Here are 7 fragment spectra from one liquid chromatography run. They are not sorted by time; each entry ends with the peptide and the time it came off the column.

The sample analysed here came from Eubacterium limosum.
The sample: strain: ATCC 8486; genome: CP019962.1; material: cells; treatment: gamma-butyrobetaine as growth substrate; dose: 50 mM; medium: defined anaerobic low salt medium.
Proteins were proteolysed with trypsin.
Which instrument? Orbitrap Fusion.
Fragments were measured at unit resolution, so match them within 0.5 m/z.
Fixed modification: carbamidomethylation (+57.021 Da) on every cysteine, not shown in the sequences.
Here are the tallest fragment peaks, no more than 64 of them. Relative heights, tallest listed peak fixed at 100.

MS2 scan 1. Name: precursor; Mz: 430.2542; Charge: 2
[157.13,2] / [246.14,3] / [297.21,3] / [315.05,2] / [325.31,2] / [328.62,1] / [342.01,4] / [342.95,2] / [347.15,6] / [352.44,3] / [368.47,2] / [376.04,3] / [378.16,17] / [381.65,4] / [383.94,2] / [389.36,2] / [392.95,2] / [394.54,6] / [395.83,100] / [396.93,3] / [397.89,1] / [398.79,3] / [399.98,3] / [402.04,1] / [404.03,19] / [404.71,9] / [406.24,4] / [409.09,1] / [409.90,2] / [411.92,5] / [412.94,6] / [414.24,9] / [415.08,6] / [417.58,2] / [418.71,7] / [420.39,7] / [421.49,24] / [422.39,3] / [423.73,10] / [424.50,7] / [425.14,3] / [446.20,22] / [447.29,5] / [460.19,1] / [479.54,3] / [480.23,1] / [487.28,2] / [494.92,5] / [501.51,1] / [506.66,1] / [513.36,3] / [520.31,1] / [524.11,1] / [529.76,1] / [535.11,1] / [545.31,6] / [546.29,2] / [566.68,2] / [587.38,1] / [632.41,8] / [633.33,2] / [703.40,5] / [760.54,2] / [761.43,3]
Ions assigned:
- p-H2O++, 421.49
- y4, 446.20
- b5, 414.24
- y6, 632.41
- y5, 545.31
- y3, 347.15
- y7, 703.40
- y4 isotope, 447.29
- b4-H2O, 297.21
- y2, 246.14
- b6, 513.36
- y5 isotope, 546.29
- b4, 315.05
- y6 isotope, 633.33
First choice: VGASVVTAR, probability 99%
Eluted at 21.5 min

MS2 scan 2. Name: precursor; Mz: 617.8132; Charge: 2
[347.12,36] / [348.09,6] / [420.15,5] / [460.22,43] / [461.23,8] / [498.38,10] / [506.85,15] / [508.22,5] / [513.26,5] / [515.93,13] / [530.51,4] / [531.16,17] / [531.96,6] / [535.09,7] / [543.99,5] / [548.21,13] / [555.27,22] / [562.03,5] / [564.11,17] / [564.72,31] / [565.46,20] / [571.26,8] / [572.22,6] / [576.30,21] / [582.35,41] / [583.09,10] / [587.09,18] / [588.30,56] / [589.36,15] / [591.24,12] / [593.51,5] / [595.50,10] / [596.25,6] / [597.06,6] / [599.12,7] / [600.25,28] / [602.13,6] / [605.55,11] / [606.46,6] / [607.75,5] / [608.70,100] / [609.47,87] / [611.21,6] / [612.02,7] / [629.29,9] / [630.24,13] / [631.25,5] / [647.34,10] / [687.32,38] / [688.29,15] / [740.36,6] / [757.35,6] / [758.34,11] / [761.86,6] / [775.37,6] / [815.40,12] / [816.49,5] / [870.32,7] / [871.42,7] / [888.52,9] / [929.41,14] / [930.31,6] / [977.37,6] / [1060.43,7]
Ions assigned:
- p-H2O++, 608.70
- y5, 588.30
- y4, 460.22
- y6, 687.32
- y3, 347.12
- b5-NH3, 531.16
- y6 isotope, 688.29
- y5 isotope, 589.36
- y9-H2O++, 506.85
- y8, 929.41
- b5, 548.21
- b6-NH3, 630.24
- y9++, 515.93
- y7, 815.40
- b7-NH3, 758.34
- b6, 647.34
- b8, 888.52
- b6-H2O, 629.29
- y4 isotope, 461.23
- y5-NH3, 571.26
- b8-NH3, 871.42
- b10, 1060.43
- b8-H2O, 870.32
- b7, 775.37
- y8 isotope, 930.31
- b7-H2O, 757.35
- b6-NH3 isotope, 631.25
- y7 isotope, 816.49
- b4, 420.15
First choice: FGTNQVQLGDR, probability 99%
Eluted at 25.3 min

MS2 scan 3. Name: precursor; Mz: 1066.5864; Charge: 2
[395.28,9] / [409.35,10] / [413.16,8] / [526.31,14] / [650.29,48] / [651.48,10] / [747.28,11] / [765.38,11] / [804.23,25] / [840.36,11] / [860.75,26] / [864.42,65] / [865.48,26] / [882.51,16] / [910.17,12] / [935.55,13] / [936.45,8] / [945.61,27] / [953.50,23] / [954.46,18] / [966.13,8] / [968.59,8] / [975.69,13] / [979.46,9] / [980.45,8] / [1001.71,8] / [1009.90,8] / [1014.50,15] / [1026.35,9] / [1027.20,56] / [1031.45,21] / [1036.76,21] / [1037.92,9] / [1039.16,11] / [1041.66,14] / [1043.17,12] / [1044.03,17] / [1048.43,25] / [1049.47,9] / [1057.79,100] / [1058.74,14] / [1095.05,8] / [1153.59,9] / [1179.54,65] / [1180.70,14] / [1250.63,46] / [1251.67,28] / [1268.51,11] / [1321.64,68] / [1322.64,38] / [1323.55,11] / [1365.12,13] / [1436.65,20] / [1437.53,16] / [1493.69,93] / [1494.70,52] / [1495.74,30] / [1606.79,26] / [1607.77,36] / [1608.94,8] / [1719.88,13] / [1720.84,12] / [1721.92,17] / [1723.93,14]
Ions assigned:
- p-H2O++, 1057.79
- y14, 1493.69
- y12, 1321.64
- y10, 1179.54
- y7, 864.42
- y14 isotope, 1494.70
- y5, 650.29
- y11, 1250.63
- y12 isotope, 1322.64
- y11 isotope, 1251.67
- y18++, 945.61
- y7 isotope, 865.48
- y15, 1606.79
- y9-H2O, 1048.43
- b10, 953.50
- y13, 1436.65
- b9, 882.51
- y13 isotope, 1437.53
- b5, 526.31
- y10 isotope, 1180.70
- b17, 1723.93
- y16, 1719.88
- y17++, 910.17
- y16 isotope, 1720.84
- y14++ or y6-H2O, 747.28
- y6, 765.38
- b13, 1268.51
- y5 isotope, 651.48
- y8, 979.46
- b12, 1153.59
- b4-H2O, 395.28
- b4, 413.16
First choice: ELAVILGDAALSDVDKIYAR, probability 99%
Eluted at 37.8 min

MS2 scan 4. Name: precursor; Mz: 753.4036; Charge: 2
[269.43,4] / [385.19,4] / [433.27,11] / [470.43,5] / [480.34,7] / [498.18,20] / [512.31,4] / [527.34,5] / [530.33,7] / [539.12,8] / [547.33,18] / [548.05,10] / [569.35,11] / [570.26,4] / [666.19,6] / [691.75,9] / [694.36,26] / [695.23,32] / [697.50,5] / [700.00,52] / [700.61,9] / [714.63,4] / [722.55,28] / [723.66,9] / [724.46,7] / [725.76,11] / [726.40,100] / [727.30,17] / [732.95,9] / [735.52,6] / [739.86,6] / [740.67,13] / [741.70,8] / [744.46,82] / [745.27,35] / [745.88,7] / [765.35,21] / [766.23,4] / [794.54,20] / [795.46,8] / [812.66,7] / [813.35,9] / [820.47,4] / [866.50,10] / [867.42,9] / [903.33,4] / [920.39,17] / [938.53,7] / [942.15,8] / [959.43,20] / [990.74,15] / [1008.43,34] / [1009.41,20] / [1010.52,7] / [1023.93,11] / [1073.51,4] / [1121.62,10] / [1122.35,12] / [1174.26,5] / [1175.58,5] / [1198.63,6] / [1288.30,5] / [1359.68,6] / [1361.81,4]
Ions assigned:
- p-H2O++, 744.46
- y10, 1008.43
- y6, 694.36
- y7, 765.35
- b5, 498.18
- y10 isotope, 1009.41
- b10, 959.43
- b9-H2O, 794.54
- y5, 547.33
- y9-NH3, 920.39
- b6, 569.35
- y4, 433.27
- y8, 866.50
- y11, 1121.62
- y5-NH3, 530.33
- b5-H2O, 480.34
- b14, 1359.68
- a5, 470.43
- b6 isotope, 570.26
- b11, 1073.51
- b4, 385.19
- y7 isotope, 766.23
First choice: EAALIAATAFNTNAK, probability 99%
Eluted at 30.1 min

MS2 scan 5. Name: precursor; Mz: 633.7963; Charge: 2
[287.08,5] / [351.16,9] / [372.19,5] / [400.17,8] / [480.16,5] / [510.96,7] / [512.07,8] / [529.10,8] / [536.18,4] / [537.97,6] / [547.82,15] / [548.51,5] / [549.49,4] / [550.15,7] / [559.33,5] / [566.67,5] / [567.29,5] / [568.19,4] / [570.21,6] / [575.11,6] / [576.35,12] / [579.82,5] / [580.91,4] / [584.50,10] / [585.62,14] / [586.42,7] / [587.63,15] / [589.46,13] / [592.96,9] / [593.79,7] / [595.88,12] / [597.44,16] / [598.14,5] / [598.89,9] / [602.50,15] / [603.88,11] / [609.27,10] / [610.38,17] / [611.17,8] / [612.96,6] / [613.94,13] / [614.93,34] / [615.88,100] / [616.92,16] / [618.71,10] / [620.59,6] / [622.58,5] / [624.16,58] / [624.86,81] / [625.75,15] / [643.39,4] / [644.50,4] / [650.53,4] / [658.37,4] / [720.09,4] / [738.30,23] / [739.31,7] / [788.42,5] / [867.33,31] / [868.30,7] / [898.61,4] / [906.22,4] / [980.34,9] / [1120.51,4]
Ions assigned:
- p-H2O++, 624.86
- y7, 867.33
- y6, 738.30
- y9++, 547.82
- y10-H2O++, 589.46
- y5, 609.27
- y8, 980.34
- y3, 351.16
- b5, 529.10
- b4, 400.17
- y7 isotope, 868.30
- y6 isotope, 739.31
- b3, 287.08
- a4, 372.19
- y4, 480.16
- b6, 658.37
- b10, 1120.51
First choice: ATNLEEEEGFK, probability 99%
Eluted at 25.0 min

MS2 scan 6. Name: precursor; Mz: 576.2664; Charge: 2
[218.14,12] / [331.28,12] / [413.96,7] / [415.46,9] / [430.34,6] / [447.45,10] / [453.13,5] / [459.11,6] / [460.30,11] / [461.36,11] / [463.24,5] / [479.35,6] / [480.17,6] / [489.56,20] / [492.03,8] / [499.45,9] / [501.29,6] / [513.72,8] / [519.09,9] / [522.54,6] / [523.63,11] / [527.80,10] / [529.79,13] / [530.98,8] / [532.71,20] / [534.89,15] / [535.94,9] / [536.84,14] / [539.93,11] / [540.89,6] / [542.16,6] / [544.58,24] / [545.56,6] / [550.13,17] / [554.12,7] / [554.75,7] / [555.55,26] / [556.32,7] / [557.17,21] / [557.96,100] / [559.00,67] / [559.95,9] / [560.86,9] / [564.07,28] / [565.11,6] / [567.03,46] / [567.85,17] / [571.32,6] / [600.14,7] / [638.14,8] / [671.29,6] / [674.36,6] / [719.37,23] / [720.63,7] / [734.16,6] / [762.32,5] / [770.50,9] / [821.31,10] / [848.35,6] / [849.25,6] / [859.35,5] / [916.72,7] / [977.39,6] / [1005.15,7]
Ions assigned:
- p-H2O++, 567.03
- y6, 719.37
- y9++, 532.71
- y2, 218.14
- y3, 331.28
- y4, 460.30
- b7, 821.31
- b6-H2O, 674.36
- y7, 848.35
First choice: SSEECVEIAK, probability 99%
Eluted at 24.1 min

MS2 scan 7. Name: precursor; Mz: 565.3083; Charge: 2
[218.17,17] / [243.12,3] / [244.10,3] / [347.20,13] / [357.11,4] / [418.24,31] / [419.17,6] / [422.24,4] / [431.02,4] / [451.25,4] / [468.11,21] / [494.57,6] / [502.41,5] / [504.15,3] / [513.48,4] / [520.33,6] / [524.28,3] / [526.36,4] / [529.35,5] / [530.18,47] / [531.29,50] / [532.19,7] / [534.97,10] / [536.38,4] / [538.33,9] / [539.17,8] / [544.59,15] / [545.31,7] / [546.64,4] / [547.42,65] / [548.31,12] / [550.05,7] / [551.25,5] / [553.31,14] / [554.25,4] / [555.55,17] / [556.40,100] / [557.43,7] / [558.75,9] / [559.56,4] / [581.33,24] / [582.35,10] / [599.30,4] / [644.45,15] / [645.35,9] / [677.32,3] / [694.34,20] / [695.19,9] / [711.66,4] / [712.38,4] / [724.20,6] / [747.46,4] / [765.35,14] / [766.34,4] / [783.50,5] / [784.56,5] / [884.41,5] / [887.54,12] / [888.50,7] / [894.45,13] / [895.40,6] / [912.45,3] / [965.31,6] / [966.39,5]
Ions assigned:
- p-H2O++, 556.40
- y5, 531.29
- y4, 418.24
- b5-H2O, 581.33
- b4-H2O, 468.11
- b6-H2O, 694.34
- y2, 218.17
- y6, 644.45
- b7-H2O, 765.35
- b8-H2O, 894.45
- y3, 347.20
- y8, 887.54
- b5-H2O isotope, 582.35
- b6-H2O isotope, 695.19
- y8 isotope, 888.50
- y5 isotope, 532.19
- y4 isotope, 419.17
- b7, 783.50
- b5, 599.30
- b6, 712.38
- b8, 912.45
- b2, 243.12
First choice: EIDQILAEAK, probability 99%
Eluted at 28.7 min